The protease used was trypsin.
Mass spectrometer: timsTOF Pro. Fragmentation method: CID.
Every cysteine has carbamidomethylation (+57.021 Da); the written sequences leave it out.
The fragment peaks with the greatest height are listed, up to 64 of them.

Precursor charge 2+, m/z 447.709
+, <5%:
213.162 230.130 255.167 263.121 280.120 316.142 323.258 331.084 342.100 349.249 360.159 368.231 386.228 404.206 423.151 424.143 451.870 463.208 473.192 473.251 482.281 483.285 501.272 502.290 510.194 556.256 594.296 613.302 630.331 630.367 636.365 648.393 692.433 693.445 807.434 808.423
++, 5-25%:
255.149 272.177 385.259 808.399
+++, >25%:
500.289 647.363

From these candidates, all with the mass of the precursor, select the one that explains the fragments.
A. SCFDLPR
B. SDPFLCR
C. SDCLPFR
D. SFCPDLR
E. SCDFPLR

SCFDLPR, labeled A.

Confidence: 95%
Explained peaks:
y_2-NH3	255.149
y_2	272.177
y_3-NH3	368.231
y_3	385.259
y_4-H2O	482.281
y_4	500.289
y_5-NH3	630.331
y_5	647.363